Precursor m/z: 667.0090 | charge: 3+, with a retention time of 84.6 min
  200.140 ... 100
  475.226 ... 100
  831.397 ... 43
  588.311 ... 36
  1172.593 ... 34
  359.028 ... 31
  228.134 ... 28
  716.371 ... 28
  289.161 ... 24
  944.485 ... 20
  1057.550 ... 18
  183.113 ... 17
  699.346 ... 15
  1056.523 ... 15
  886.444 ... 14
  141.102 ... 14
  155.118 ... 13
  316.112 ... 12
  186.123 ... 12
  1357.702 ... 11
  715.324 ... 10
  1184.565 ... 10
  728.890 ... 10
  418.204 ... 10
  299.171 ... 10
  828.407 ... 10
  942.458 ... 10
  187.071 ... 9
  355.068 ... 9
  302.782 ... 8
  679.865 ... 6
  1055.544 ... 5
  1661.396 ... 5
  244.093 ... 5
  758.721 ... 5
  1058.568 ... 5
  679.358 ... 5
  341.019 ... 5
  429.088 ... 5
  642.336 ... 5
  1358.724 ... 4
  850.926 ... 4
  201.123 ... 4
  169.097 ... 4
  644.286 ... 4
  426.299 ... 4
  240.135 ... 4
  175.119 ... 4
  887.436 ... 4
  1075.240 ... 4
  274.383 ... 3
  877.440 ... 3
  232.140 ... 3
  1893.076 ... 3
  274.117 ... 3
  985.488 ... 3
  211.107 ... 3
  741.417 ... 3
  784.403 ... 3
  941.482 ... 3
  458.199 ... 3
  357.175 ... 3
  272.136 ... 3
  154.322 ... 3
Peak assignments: a(2) at 200.140, y(5) at 475.226, y(8) at 831.397, y(6) at 588.311, y(11) at 1172.593, b(2) at 228.134, y(7) at 716.371, y(3) at 289.161, y(9) at 944.485, y(7)-NH3 at 699.346, y(16)²⁺ at 886.444, int ADE at 316.112, y(12) at 1357.702, y(13)²⁺ at 728.890, y(4) at 418.204, b(3) at 299.171, b(8) at 942.458, int AD at 187.071, y(12)²⁺ isotope at 679.865, b(9) at 1055.544, int DQ at 244.093, y(12)²⁺ at 679.358, b(11)²⁺ at 642.336, y(15)²⁺ at 850.926, y(1) at 175.119, y(16)-H2O²⁺ at 877.440, y(2) at 232.140, b(2)-NH3 at 211.107, y(14)-H2O²⁺ at 784.403, y(5)-NH3 at 458.199, int LDQ at 357.175, y(3)-NH3 at 272.136
Match: NLADEVK[Carbamidomethyl]DLLDQIGEGGR 90%
Modified residues: carbamidomethylation on K7
Elemental formula: C83H139N25O32
Calculated monoisotopic mass: 1998.0018 Da
Intensity explained: 70%
Bond coverage: 15 of 17
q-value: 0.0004
Observed mass: 1998.005 Da
Order not fixed by the main ion series: N1-L2, D4-E5

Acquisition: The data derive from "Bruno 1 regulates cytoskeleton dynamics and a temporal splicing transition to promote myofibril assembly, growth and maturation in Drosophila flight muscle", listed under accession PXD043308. Material from Drosophila melanogaster was analysed. Recorded for this sample: material: flight muscle. Proteins were proteolysed with trypsin. Spectra were acquired by HCD fragmentation; the instrument was Q Exactive HF.